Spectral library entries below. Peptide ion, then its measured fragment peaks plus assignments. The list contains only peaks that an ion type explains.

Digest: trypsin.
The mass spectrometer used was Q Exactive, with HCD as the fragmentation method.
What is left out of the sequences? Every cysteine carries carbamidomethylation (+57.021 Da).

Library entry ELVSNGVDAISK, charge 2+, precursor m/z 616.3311
* 86.0971|35 <L/I immonium>
* 102.0557|6 <a1>
* 129.1024|26 <y1-H2O>
* 147.1121|9 <y1>
* 157.1334|8 <int AI-CO>
* 159.1132|7 <int VS-CO>
* 185.1280|9 <int AI>
* 187.1069|10 <int VS>
* 215.1389|85 <a2>
* 225.1234|21 <b2-H2O>
* 234.1447|30 <y2>
* 243.1338|84 <b2>
* 324.1921|14 <b3-H2O>
* 342.2027|11 <b3>
* 347.2287|7 <y3>
* 393.2117|6 <y8-H2O^2>
* 411.2232|6 <b4-H2O>
* 418.2654|16 <y4>
* 486.7529|6 <y10-NH3^2>
* 533.2938|18 <y5>
* 632.3572|7 <y6>
* 689.3837|42 <y7>
* 786.3952|6 <y8-NH3>
* 803.4257|31 <y8>
* 872.4437|6 <y9-H2O>
* 873.4359|13 <y9-NH3>
* 890.4563|100 <y9>
* 989.5235|51 <y10>
Assignment confidence: 99%

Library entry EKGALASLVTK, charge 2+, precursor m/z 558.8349
* 84.0452|7 <E-H2O immonium>
* 84.0814|23 <K-NH3 immonium>
* 86.0970|100 <L/I immonium>
* 102.0555|7 <a1>
* 129.1023|88 <y1-H2O>
* 130.0861|5 <y1-NH3>
* 147.1127|14 <y1>
* 240.1341|42 <b2-H2O>
* 242.1498|21 <int GAL>
* 248.1597|14 <y2>
* 313.1872|5 <int GALA>
* 347.2281|6 <y3>
* 368.1922|9 <b4-H2O>
* 481.2768|5 <b5-H2O>
* 494.3137|12 <y10^2>
* 547.3438|8 <y5>
* 549.8268|61 <prec-H2O^2>
* 618.3829|19 <y6>
* 731.4742|12 <y7>
* 802.5048|5 <y8>
* 859.5247|45 <y9>
Assignment confidence: 99%

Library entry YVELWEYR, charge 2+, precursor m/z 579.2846
* 84.0450|3 <E-H2O immonium>
* 86.0970|30 <L/I immonium>
* 102.0556|4 <E immonium>
* 136.0757|92 <Y immonium>
* 158.0919|3 <y1-NH3>
* 159.0913|5 <W immonium>
* 175.1190|12 <y1>
* 201.1230|4 <int VE-CO>
* 229.1178|5 <int VE>
* 235.1439|100 <a2>
* 263.1388|32 <b2>
* 318.6431|1 <y4-NH3^2>
* 321.1540|4 <y2-NH3>
* 327.1550|3 <y4^2>
* 338.1817|18 <y2>
* 392.1805|12 <b3>
* 467.2243|9 <y3>
* 653.3034|30 <y4>
* 766.3875|26 <y5>
* 877.4187|6 <y6-H2O>
* 878.4109|4 <y6-NH3>
* 895.4295|82 <y6>
* 994.4988|9 <y7>
Assignment confidence: 99%